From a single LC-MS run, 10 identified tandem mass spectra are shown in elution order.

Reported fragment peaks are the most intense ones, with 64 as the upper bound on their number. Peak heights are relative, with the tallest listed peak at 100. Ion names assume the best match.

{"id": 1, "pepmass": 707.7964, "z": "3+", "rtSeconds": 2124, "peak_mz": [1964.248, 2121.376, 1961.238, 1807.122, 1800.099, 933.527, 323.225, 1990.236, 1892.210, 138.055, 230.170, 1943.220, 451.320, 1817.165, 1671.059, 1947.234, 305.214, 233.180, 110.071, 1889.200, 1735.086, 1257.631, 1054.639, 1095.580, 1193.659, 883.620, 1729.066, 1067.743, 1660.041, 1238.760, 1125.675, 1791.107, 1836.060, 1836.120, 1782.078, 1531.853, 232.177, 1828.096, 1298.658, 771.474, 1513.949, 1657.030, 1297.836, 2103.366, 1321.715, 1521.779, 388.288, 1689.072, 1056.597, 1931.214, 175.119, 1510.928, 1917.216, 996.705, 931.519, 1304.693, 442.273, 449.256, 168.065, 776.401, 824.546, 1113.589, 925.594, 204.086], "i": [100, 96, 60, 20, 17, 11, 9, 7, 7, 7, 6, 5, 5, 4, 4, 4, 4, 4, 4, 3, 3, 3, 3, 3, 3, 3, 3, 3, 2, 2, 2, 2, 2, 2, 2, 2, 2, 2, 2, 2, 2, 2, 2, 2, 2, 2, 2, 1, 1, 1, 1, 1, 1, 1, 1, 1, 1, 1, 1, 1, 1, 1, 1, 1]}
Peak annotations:
ion	m/z
y(1)	451.320
y(2)	883.620
y(3)	996.705
y(4)	1067.743
y(6)	1297.836
b(2)	824.546
b(3)	925.594
b(4)	1054.639
b(5)	1125.675
b(6)	1238.760
b(7)	1671.059
parent	2121.376
cleaved tag	305.214
Rank 1: (+304.21)-SK(+304.21)TEALK(+304.21)K(+304.21), probability 90%

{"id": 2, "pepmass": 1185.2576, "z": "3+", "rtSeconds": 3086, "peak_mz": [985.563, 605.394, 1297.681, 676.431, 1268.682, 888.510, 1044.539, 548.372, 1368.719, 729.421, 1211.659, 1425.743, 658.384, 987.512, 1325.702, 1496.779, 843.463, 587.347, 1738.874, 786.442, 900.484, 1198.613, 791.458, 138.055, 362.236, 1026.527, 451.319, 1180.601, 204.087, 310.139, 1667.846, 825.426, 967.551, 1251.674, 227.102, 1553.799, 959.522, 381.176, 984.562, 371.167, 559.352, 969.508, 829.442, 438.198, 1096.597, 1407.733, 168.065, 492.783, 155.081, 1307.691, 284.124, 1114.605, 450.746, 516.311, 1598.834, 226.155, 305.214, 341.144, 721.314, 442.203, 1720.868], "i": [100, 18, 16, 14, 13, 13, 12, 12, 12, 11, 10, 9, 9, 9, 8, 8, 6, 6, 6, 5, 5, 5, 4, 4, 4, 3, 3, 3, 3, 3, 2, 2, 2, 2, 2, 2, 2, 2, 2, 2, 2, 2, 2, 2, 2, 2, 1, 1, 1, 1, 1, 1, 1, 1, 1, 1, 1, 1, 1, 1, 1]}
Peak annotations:
ion	m/z
y(1)	451.319
y(2)	548.372
y(3)	605.394
y(4)	676.431
y(5)	791.458
y(6)	888.510
y(7)	985.563
y(8)	1114.605
y(9)	1211.659
y(10)	1268.682
y(11)	1325.702
y(14)	1598.834
b(1)	362.236
b(3)	516.311
b(4)	587.347
b(5)	658.384
b(6)	729.421
b(7)	786.442
b(8)	843.463
b(9)	900.484
b(10)	987.512
b(11)	1044.539
b(13)	1198.613
b(14)	1297.681
b(15)	1368.719
b(16)	1425.743
b(17)	1496.779
b(18)	1553.799
b(19)	1667.846
b(20)	1738.874
y(7)-H2O	967.551
y(8)-H2O	1096.597
y(11)-H2O	1307.691
b(10)-H2O	969.508
b(11)-H2O	1026.527
b(13)-H2O	1180.601
b(16)-H2O	1407.733
b(20)-H2O	1720.868
a(4)	559.352
a(10)	959.522
internal PG	155.081
internal PE	227.102
internal GPE	284.124
internal PPD	310.139
internal GGPE	341.144
internal GPEP	381.176
internal PPDAG	438.198
cleaved tag	305.214
Rank 1: (+304.21)-GPGAAAGGGSGPGVAGAGNAGC(+57.02)TATGGPEPPDAGPK(+304.21), probability 99%

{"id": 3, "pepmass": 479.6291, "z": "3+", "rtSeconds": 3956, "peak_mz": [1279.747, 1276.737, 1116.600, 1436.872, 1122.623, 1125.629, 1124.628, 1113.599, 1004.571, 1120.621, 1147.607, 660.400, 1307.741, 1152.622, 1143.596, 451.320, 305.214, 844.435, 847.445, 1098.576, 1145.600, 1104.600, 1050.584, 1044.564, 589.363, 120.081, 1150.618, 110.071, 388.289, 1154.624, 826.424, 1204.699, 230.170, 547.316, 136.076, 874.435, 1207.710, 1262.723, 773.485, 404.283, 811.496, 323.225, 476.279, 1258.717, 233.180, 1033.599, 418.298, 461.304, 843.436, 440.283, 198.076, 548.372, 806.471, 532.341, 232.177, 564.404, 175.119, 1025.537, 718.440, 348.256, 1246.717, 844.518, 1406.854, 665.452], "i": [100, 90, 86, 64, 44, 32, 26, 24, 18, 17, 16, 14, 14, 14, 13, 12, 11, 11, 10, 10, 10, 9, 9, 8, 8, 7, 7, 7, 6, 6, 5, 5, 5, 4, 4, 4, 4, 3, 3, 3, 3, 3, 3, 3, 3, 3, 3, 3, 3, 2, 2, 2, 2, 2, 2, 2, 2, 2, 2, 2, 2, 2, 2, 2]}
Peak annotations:
ion	m/z
y(1)	451.320
y(6)	806.471
y(9)	1033.599
b(1)	404.283
parent	1436.872
cleaved tag	305.214
Rank 1: (+304.21)-VLGGPGSGGK(+304.21), probability 85%

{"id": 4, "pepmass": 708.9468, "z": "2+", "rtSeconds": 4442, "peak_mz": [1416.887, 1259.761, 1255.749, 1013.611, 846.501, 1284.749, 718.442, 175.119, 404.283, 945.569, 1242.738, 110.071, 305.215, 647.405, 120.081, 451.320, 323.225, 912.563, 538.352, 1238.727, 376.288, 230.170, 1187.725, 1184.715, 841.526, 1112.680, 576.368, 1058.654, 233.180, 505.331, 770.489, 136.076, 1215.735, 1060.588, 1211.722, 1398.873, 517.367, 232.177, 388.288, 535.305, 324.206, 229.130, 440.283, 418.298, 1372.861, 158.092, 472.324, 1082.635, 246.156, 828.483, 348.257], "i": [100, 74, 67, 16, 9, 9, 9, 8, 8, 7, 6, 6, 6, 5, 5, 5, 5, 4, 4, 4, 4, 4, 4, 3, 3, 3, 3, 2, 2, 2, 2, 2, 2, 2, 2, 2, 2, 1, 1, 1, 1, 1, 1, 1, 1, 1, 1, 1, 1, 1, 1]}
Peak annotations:
ion	m/z
y(1)	175.119
y(2)	246.156
y(4)	472.324
y(7)	770.489
y(8)	841.526
y(9)	912.563
y(10)	1013.611
b(1)	404.283
b(2)	505.331
b(3)	576.368
b(4)	647.405
b(5)	718.442
b(6)	846.501
b(7)	945.569
b(8)	1058.654
y(1)-NH3	158.092
y(2)-NH3	229.130
b(6)-H2O	828.483
a(1)	376.288
parent	1416.887
cleaved tag	305.215
Rank 1: (+304.21)-VTAAAQVLLAR, probability 99%

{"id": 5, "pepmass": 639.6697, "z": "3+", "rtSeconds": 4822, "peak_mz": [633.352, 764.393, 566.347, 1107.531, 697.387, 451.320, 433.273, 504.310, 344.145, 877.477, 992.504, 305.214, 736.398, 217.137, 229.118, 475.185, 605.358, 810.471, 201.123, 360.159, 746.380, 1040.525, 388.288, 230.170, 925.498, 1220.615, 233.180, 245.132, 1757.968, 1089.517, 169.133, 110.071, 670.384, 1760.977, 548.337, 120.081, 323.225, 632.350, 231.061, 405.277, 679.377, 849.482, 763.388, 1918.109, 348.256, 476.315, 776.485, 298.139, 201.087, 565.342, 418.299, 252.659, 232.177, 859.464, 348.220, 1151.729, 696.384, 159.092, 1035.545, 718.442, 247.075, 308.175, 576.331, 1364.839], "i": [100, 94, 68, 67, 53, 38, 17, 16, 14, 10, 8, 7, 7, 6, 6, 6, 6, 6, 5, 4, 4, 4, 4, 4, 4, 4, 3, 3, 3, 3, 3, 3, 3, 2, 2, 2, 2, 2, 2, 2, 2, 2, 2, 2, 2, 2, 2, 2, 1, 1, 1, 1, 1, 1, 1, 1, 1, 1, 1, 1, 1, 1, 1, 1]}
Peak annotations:
ion	m/z
y(1)	451.320
y(2)	566.347
y(3)	697.387
y(4)	810.471
y(5)	925.498
y(6)	1040.525
b(1)	433.273
b(2)	504.310
b(3)	633.352
b(4)	764.393
b(5)	877.477
b(6)	992.504
b(7)	1107.531
b(8)	1220.615
y(2)-H2O	548.337
y(3)-H2O	679.377
b(4)-H2O	746.380
b(5)-H2O	859.464
b(7)-H2O	1089.517
a(1)	405.277
a(2)	476.315
a(3)	605.358
a(4)	736.398
a(5)	849.482
internal AE	201.087
internal LD-CO	201.123
internal ML-CO	217.137
internal LD	229.118
internal DD	231.061
internal ML	245.132
internal MD	247.075
internal LDD	344.145
internal MLD	360.159
internal MLDD	475.185
cleaved tag	305.214
Rank 1: (+304.21)-QAEMLDDLMDK(+304.21), probability 99%

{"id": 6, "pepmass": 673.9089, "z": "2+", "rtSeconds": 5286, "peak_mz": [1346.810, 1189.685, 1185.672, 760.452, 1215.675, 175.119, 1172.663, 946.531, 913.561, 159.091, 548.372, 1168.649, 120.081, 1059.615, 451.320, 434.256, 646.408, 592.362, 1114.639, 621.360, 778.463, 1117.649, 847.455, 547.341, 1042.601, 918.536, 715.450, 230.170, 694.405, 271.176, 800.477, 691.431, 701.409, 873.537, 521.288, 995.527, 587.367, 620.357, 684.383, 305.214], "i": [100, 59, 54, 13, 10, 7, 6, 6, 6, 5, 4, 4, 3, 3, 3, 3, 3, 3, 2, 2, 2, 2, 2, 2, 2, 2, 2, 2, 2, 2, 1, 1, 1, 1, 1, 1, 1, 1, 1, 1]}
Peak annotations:
ion	m/z
y(1)	175.119
y(4)	587.367
y(5)	701.409
y(6)	800.477
y(7)	913.561
b(1)	434.256
b(2)	547.341
b(3)	646.408
b(4)	760.452
b(5)	946.531
b(6)	1059.615
y(2)-NH3	271.176
y(5)-NH3	684.383
a(5)	918.536
parent	1346.810
imm(W)	159.091
cleaved tag	305.214
Rank 1: (+304.21)-ELVNWLIR, probability 99%

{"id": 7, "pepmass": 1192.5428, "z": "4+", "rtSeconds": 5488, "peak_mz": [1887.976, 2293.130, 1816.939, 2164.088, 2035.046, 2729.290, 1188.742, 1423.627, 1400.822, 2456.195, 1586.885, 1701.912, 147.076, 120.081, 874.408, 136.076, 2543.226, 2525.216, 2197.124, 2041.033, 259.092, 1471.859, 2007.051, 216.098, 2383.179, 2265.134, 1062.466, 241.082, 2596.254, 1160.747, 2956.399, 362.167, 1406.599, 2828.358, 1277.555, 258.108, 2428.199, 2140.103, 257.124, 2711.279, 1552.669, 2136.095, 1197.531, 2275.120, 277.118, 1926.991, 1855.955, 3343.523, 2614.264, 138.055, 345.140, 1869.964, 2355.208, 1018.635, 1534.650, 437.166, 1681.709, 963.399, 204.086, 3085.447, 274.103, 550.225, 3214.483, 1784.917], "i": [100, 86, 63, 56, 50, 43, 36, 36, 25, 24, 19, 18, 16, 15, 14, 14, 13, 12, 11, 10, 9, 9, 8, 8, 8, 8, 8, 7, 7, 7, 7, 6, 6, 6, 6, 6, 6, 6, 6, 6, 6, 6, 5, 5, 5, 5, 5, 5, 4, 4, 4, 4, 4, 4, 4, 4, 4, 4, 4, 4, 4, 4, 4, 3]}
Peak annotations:
ion	m/z
y(1)	147.076
y(3)	362.167
y(8)	874.408
y(11)	1197.531
y(13)	1423.627
y(14)	1552.669
y(15)	1681.709
b(6)	1018.635
b(8)	1188.742
b(10)	1400.822
b(11)	1471.859
b(12)	1586.885
b(13)	1701.912
b(14)	1816.939
b(15)	1887.976
b(16)	2035.046
b(17)	2164.088
b(18)	2293.130
b(19)	2456.195
b(20)	2543.226
b(21)	2614.264
b(22)	2729.290
b(23)	2828.358
y(2)-H2O	257.124
y(2)-NH3	258.108
y(3)-NH3	345.140
y(13)-NH3	1406.599
y(14)-H2O	1534.650
b(15)-H2O	1869.964
b(18)-H2O	2275.120
b(20)-H2O	2525.216
b(21)-H2O	2596.254
b(22)-H2O	2711.279
a(8)	1160.747
a(16)	2007.051
a(17)	2136.095
a(18)	2265.134
a(19)	2428.199
internal SQ	216.098
internal EE-H2O	241.082
internal EE	259.092
internal SAD	274.103
internal FE	277.118
internal YSAD	437.166
internal PEADH	550.225
imm(F)	120.081
imm(Y)	136.076
Rank 1: (+304.21)-SFRPLLGLPDADDDAFEEYSADVEEEEPEADHPQMGVSQQ, probability 99%

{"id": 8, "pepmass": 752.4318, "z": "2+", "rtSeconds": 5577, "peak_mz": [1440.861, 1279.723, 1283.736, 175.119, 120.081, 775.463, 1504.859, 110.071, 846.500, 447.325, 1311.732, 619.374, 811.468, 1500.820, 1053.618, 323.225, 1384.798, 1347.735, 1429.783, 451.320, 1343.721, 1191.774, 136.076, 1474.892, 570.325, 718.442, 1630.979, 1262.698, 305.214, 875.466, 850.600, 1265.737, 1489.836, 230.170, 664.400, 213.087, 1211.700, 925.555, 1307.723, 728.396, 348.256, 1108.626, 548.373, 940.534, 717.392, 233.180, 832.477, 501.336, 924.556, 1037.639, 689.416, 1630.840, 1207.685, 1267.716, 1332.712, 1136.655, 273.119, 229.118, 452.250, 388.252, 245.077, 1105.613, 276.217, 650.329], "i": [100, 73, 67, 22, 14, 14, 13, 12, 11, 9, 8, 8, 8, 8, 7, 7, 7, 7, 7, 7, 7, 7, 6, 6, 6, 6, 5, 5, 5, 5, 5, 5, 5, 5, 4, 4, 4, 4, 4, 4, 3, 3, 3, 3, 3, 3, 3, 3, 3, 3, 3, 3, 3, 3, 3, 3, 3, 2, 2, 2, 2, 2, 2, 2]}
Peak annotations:
ion	m/z
y(1)	175.119
b(1)	452.250
b(3)	728.396
b(4)	875.466
y(2)-NH3	273.119
b(2)-CH4SO	501.336
b(3)-CH4SO	664.400
b(4)-CH4SO	811.468
b(5)-CH4SO	924.556
b(6)-CH4SO	1037.639
b(8)-H2O	1311.732
imm(F)	120.081
imm(Y)	136.076
cleaved tag	305.214
Rank 1: (+304.21)-M(+15.99)IYFLLLDR, probability 90%

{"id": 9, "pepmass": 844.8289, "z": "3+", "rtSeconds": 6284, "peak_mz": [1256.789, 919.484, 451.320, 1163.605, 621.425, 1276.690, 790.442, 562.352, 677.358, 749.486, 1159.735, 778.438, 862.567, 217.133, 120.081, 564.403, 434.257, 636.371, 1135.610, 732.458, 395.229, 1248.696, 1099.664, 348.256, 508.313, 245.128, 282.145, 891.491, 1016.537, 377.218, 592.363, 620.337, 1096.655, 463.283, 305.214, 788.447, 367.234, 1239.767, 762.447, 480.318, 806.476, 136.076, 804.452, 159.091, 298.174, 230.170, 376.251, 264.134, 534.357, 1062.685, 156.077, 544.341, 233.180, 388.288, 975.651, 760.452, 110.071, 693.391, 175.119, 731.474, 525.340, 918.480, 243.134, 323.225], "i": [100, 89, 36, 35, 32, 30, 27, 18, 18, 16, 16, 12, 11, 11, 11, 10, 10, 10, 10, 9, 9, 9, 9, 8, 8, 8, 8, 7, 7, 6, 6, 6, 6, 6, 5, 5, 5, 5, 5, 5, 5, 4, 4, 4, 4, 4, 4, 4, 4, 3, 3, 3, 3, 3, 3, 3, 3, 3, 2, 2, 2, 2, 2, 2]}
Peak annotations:
ion	m/z
y(1)	451.320
y(2)	564.403
y(3)	621.425
y(4)	749.486
y(5)	862.567
y(6)	975.651
y(7)	1062.685
y(8)	1159.735
y(9)	1256.789
b(1)	434.257
b(2)	620.337
b(3)	677.358
b(4)	790.442
b(5)	919.484
b(6)	1016.537
b(7)	1163.605
b(8)	1276.690
y(4)-H2O	731.474
y(4)-NH3	732.458
y(9)-NH3	1239.767
a(4)	762.447
a(5)	891.491
a(7)	1135.610
a(8)	1248.696
internal PF-CO	217.133
internal LE	243.134
internal PF	245.128
internal PPS-H2O	264.134
internal PPS	282.145
internal PSL	298.174
internal LPPS	395.229
internal PPSLL	508.313
internal PPSLLQ	636.371
imm(F)	120.081
imm(W)	159.091
cleaved tag	305.214
Rank 1: (+304.21)-EWGLEPFLPPSLLQGIK(+304.21), probability 99%

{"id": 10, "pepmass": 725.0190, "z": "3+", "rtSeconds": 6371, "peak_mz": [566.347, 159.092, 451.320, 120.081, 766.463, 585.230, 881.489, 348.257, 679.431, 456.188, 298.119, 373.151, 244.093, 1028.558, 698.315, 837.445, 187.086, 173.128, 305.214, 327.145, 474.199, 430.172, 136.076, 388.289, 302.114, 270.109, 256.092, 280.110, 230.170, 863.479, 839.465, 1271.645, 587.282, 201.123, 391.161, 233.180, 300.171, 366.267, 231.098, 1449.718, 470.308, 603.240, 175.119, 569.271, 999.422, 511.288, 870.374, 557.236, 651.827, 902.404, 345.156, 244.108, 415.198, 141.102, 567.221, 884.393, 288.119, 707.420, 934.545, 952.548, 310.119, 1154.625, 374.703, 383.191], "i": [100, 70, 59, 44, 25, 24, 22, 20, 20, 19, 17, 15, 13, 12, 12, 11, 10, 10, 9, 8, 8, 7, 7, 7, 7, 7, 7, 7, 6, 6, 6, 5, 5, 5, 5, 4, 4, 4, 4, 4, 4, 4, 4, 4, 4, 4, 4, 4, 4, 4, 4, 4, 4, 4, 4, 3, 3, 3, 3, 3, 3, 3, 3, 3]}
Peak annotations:
ion	m/z
y(1)	451.320
y(2)	566.347
y(3)	679.431
y(4)	766.463
y(5)	881.489
y(6)	1028.558
y(8)	1271.645
b(3)	373.151
b(4)	474.199
b(5)	603.240
b(7)	902.404
y(5)-H2O	863.479
b(2)-H2O	298.119
b(4)-H2O	456.188
b(5)-H2O	585.230
b(6)-H2O	698.315
b(7)-H2O	884.393
b(8)-H2O	999.422
a(3)	345.156
internal SL-CO	173.128
internal SL	201.123
internal TE	231.098
internal DQ	244.093
internal WG	244.108
internal GTE-H2O	270.109
internal GTE	288.119
internal LW	300.171
internal WD	302.114
internal DQF	391.161
internal LWD	415.198
internal WDQ	430.172
imm(F)	120.081
imm(W)	159.092
cleaved tag	305.214
Rank 1: (+42.01)-SWGTELWDQFDSLDK(+304.21), probability 99%
Probable co-eluting peptide: (+304.21)-AMTTGAIAAMLSTILYSR [z=3] - y(1) 175.119, b(6) 837.445, y(7) 839.465, y(8) 952.548, y(10) 1154.625

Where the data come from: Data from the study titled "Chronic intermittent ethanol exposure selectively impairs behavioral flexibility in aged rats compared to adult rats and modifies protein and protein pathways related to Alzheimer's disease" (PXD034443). Sampled organism(s): Rattus norvegicus. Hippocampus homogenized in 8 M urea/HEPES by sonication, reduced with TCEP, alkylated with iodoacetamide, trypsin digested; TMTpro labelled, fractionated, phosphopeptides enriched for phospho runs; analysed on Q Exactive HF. Conditions of this sample: material: hippocampus; time: aged (70 weeks old at start); tmt mix: ethanol gavage and water gavage rats; fraction: 18. Peptides were generated by digestion with trypsin. Mass spectrometer: Q Exactive HF.